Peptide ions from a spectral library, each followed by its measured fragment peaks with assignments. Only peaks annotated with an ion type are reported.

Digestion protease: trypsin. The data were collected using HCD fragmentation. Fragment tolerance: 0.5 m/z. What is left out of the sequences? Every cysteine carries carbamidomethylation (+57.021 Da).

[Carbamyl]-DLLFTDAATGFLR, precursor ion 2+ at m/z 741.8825
159.1	11	b_1
175.1	25	y_1
244.1	11	a_2
271.2	10	y_2-NH3
272.1	100	b_2
288.1	11	y_2
357.2	5	a_3
385.1	31	b_3
418.2	5	y_3-NH3
435.1	7	y_3
492.3	16	y_4
532.2	9	b_4
593.3	21	y_5
664.3	24	y_6
665.2	6	y_6 13C
735.3	73	y_7
736.4	15	y_7 13C
850.4	47	y_8
851.4	12	y_8 13C
890.4	5	b_8
933.5	8	y_9-H2O
951.4	93	y_9
952.4	24	y_9 13C
1080.5	10	y_10-H2O
1081.6	7	y_10-H2O 13C
1098.5	87	y_10
1211.7	12	y_11
How sure: 0.90